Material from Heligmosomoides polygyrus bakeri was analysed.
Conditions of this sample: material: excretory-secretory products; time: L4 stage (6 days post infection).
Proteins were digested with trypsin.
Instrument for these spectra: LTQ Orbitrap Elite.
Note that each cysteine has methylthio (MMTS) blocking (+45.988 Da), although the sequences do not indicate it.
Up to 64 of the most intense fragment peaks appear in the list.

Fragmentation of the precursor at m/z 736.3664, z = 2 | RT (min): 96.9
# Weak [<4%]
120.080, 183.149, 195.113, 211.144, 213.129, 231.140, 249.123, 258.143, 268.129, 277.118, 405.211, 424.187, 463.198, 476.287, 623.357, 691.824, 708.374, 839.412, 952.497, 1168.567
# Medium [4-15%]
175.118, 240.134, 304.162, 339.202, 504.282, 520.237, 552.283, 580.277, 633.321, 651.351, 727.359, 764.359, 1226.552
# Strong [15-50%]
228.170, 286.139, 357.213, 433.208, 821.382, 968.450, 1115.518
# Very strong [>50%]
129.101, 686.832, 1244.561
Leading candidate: VKEFFGMLSEER
Certainty: 99%
Elemental formula: C66H102N16O20S | Matched intensity: 77% | Backbone bonds with an ion: 11 of 11 | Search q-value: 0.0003 | From protein: F-BAR domain-containing protein (HPBE_LOCUS9834, A0A3P7ZEG5) | Location: 454-465 | Order taken from the database: none
Fragment annotation: F immonium at 120.080 | y1 at 175.118 | b2-NH3 at 211.144 | b2 at 228.170 | internal-KE-H2O at 240.134 | internal-EF-CO at 249.123 | internal-KE at 258.143 | internal-EF at 277.118 | y2 at 304.162 | b3-H2O at 339.202 | b3 at 357.213 | internal-KEF at 405.211 | internal-EFF at 424.187 | y3 at 433.208 | a4 at 476.287 | b4 at 504.282 | y4 at 520.237 | internal-KEFF at 552.283 | a5 at 623.357 | y5 at 633.321 | b5 at 651.351 | y11^2+ at 686.832 | b6 at 708.374 | precursor-H2O^2+ at 727.359 | y6 at 764.359 | y7 at 821.382 | b7 at 839.412 | b8 at 952.497 | y8 at 968.450 | y9 at 1115.518 | b10 at 1168.567 | y10-H2O at 1226.552 | y10 at 1244.561